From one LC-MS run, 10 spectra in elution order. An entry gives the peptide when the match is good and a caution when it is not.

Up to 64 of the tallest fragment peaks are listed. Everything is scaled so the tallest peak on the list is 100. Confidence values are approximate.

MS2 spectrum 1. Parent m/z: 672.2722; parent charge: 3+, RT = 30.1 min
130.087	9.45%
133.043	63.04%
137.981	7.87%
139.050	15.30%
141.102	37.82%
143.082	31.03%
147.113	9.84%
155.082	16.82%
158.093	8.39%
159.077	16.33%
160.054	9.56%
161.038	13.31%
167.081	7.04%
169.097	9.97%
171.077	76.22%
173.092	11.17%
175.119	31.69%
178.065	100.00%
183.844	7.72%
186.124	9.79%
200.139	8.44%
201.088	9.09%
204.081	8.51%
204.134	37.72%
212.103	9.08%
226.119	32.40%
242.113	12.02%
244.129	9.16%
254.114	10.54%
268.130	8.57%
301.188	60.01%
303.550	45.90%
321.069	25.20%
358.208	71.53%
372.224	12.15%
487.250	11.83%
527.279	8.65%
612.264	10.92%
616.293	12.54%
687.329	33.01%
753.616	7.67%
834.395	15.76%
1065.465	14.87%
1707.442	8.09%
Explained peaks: 358.21 y3, 133.04 a1, 301.19 y2, 204.13 y1, 687.33 y6, 321.07 b2, 834.40 y7, 1065.47 y9, 616.29 y5, 487.25 y4, 186.12 y1-H2O, 244.13 y4++
Best candidate: C(cam)C(cam)GAEDKEAC(cam)FAEEGPK(cam) [60%]; C(cam)C(cam)GAEDKEAC(cam)FAEE(cam)GPK [5%]; something unlisted [35%]
The doubt is over which residue is modified.
Observed mass: 2013.795 Da

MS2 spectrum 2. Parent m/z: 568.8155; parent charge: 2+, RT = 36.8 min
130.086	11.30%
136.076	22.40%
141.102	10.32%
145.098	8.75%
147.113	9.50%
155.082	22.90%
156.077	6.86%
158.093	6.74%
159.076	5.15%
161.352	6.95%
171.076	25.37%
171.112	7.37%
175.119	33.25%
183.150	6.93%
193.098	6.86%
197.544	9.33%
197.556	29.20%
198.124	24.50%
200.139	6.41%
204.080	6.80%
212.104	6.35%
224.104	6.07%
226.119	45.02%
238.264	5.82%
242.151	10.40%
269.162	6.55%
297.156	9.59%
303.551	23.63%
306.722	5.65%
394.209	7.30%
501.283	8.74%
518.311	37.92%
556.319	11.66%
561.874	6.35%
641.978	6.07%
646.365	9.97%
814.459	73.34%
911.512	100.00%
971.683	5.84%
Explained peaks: 911.51 y8, 814.46 y7, 226.12 b2, 518.31 y4, 175.12 y1, 198.12 a2, 646.37 y5, 297.16 int(PAQ), 501.28 y4-NH3, 394.21 int(QPPA), 158.09 y1-NH3
Best candidate: PQPPAQPVFR [99%]
Error: +2.3 ppm
Observed mass: 1135.616 Da

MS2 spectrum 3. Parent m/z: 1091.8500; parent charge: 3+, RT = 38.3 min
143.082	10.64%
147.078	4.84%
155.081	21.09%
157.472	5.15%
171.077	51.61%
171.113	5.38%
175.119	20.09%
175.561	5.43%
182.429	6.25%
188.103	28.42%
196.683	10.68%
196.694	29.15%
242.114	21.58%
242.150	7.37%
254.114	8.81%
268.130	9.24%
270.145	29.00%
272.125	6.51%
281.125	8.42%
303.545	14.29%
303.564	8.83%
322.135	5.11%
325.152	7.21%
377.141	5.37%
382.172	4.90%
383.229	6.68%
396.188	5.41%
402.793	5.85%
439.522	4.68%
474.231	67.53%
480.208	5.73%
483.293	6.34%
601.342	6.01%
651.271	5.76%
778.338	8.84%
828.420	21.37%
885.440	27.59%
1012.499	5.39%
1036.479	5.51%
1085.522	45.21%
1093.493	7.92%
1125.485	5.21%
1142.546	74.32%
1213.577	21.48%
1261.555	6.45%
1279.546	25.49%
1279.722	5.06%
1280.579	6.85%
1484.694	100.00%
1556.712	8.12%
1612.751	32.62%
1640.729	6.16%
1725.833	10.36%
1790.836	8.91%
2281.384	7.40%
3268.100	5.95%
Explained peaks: nothing assigned
Best candidate: not identified
Observed mass: 3272.528 Da

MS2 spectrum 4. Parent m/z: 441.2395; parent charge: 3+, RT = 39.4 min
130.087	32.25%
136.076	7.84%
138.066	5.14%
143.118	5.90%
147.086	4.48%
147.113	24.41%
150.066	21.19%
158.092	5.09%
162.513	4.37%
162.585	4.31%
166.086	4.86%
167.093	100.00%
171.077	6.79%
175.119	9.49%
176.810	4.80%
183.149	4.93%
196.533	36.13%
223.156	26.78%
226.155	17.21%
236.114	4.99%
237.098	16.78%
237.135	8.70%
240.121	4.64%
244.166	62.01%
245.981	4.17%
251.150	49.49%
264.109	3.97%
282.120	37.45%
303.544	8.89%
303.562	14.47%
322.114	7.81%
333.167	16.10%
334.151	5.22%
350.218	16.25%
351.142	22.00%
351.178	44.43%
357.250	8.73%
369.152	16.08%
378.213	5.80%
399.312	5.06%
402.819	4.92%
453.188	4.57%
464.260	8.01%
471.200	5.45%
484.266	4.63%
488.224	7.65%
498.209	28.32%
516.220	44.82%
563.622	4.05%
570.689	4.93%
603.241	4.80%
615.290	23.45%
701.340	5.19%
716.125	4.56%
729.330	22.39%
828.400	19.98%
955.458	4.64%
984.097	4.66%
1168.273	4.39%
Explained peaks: 167.09 a1, 244.17 y2, 251.15 int(HL), 516.22 b4, 351.18 int(NVH), 282.12 b2, 130.09 y1-NH3, 498.21 b4-H2O, 223.16 int(HL-CO), 147.11 y1, 615.29 b5, 729.33 b6, 351.14 b3-H2O, 828.40 b7, 226.16 y2-H2O, 350.22 int(VHL), 369.15 b3, 357.25 y3, 237.14 int(VH), 464.26 int(NVHL), 488.22 a4, 701.34 a6, 264.11 b2-H2O
Best candidate: (cam)-HSSFVNVHLPK [40%]; H(cam)SSFVNVHLPK [30%]; something unlisted [30%]
The doubt is over which residue is modified.
Observed mass: 1320.697 Da

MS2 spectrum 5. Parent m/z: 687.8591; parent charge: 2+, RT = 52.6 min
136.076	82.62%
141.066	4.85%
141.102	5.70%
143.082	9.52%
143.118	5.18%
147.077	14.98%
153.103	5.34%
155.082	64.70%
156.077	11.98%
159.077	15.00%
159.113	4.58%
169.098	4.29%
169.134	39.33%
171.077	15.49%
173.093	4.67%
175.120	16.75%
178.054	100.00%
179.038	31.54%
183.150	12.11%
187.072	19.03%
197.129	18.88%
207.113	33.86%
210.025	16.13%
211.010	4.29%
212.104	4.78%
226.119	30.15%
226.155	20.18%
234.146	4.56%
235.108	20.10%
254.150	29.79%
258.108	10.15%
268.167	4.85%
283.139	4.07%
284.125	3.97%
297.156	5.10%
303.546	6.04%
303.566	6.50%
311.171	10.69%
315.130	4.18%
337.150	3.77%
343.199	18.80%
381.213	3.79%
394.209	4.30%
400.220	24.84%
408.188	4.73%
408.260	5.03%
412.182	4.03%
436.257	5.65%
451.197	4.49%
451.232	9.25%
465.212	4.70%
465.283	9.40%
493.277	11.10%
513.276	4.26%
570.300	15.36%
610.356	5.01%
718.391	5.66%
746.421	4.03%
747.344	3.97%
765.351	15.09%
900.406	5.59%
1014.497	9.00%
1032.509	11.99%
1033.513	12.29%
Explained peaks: 400.22 y5, 187.07 b2, 343.20 y4, 765.35 b10, 159.08 a2, 147.08 y2, 1033.51 b13 iso1, 1032.51 b13, 258.11 b3, 1014.50 b13-H2O, 610.36 y7, 465.21 b6-H2O, 315.13 b4, 412.18 b5, 747.34 b10-H2O
Best candidate: GEAGPAGPAGPIGPVGA [99%]
Error: +7.1 ppm
Observed mass: 1373.704 Da

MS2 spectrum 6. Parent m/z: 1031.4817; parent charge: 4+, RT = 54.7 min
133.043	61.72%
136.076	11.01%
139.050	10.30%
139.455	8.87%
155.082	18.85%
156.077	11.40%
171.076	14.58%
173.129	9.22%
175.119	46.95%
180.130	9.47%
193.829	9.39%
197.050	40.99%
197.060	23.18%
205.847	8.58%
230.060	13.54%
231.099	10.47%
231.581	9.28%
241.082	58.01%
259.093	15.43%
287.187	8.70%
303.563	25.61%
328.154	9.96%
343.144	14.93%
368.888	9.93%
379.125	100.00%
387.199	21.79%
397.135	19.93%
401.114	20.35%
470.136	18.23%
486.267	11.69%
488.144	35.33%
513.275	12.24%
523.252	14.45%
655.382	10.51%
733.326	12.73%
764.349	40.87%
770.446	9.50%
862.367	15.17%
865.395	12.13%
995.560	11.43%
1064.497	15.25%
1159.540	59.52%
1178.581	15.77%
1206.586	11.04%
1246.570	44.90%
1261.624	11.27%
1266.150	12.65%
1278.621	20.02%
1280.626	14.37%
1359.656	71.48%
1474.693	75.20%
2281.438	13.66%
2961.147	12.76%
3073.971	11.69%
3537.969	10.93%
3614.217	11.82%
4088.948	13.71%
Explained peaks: 1474.69 y13, 1359.66 y12, 133.04 imm(C(cam)), 1159.54 y10, 241.08 b2-H2O, 175.12 y1, 1246.57 y11, 488.14 b4-H2O, 387.20 y3, 401.11 b3-H2O, 259.09 b2, 1064.50 y19++, 862.37 y7, 733.33 y6, 486.27 y4, 136.08 imm(Y), 231.10 a2
Best candidate: EEC(cam)SIPVC(cam)GGHGVTAQLTPYSSSTKN(deam)LSPSLESC(cam)VPDR via the M+2 peak [90%]
Observed mass: 4121.898 Da (M+2 peak)

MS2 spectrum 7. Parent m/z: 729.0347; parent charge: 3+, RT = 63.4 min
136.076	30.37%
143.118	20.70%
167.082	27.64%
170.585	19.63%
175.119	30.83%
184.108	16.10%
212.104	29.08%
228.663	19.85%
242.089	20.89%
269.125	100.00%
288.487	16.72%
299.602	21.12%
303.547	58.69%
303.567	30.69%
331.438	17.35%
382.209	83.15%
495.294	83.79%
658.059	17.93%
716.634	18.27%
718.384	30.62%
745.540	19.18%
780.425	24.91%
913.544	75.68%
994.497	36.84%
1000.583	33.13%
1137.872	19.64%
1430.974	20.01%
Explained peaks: 269.13 b3, 495.29 b5, 382.21 b4, 994.50 y9, 175.12 y1, 718.38 y7, 212.10 b2, 780.43 b8, 184.11 a2
Best candidate: (cam)-PGGLLLGDEAPNFEANTTVGR [40%]; something unlisted [60%]
Observed mass: 2184.082 Da

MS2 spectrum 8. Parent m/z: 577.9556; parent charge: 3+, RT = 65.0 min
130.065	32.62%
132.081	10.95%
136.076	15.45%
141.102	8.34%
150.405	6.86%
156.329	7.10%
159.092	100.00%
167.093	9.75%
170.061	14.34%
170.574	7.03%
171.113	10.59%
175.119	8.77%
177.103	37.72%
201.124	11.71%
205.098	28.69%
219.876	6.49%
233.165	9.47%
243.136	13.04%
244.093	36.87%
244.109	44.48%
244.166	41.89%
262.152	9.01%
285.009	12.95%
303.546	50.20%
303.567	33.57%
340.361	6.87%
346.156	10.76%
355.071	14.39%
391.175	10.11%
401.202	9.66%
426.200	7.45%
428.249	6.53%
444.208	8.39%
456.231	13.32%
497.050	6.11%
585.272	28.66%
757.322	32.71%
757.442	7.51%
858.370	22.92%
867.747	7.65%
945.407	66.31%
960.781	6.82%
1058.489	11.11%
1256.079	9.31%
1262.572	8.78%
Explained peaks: 159.09 imm(W), 945.41 y8, 757.32 y6, 585.27 y4, 858.37 y7, 456.23 y3, 1058.49 y9, 171.11 b2, 391.18 int(WGF), 262.15 y2, 1262.57 y11, 175.12 y1
Best candidate: LGIWGFLSTGDEH(cam)SR [75%]; something unlisted [25%]
Observed mass: 1730.845 Da

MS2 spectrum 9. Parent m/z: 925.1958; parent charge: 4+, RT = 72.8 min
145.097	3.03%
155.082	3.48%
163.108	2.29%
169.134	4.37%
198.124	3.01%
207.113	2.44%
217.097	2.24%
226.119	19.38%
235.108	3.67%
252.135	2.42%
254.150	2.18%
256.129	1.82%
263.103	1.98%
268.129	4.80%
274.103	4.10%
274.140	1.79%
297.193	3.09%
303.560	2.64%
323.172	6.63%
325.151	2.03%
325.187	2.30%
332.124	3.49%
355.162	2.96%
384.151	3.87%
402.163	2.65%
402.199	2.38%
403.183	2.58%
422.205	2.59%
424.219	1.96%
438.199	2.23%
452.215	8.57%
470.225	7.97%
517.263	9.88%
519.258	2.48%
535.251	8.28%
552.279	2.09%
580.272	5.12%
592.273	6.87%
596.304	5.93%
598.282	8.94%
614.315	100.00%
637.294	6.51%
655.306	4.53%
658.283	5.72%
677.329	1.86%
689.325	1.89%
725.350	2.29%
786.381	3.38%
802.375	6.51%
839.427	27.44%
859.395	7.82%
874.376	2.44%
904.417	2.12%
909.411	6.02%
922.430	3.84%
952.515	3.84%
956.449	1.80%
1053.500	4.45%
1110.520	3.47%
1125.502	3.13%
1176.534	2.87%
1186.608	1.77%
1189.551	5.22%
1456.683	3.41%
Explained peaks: 614.32 y5, 839.43 y7, 226.12 int(PQ), 517.26 y4, 598.28 b7, 535.25 int(PP(ox)GPP(ox)G), 323.17 int(PQP), 637.29 b8-H2O, 596.30 y5-H2O, 1189.55 b14, 580.27 b7-H2O, 268.13 int(GPP(ox)), 655.31 b8, 274.10 b3, 384.15 b5-H2O, 922.43 b11, 952.52 y8, 235.11 int(FS), 155.08 int(GP), 1456.68 b17, 198.12 int(PQ-CO), 402.16 b5, 519.26 int(P(ox)PGPPG), 207.11 int(FS-CO), 252.14 int(PGP), 325.19 int(AGPV), 725.35 y6-NH3, 217.10 int(FS-H2O), 438.20 int(P(ox)GPP(ox)G), 254.15 int(GPV), 904.42 b11-H2O, 325.15 int(GPP(ox)G), 263.10 int(FD), 1186.61 y10
Best candidate: TGDAGPVGPP(ox)GPP(ox)GP(ox)PGPPGPPSGGFDFSFLPQPP(ox)QEK [15%]; TGDAGPVGP(ox)PGPP(ox)GPP(ox)GPPGPPSGGFDFSFLPQPP(ox)QEK [15%]; TGDAGPVGP(ox)PGPP(ox)GPPGPP(ox)GPPSGGFDFSFLPQPP(ox)QEK [5%]; something unlisted [65%]
The doubt is over which residue is modified.
Observed mass: 3696.754 Da

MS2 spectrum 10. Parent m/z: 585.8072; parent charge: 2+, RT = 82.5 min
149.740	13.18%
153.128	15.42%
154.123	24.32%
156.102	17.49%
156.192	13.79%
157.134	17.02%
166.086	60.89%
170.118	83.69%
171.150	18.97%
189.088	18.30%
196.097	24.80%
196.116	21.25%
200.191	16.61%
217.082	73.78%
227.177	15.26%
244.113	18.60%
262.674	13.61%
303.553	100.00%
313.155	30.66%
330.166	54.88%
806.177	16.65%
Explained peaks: 217.08 b2, 166.09 y1, 330.17 b3, 313.16 y2, 189.09 a2
Best candidate: SELLQVSTFF [75%]; something unlisted [25%]
Observed mass: 1169.600 Da

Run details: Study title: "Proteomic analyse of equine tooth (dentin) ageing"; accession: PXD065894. Source organism: Equus caballus. Conditions of this sample: material: dentin. The protease here was trypsin. Data acquired on Q Exactive HF.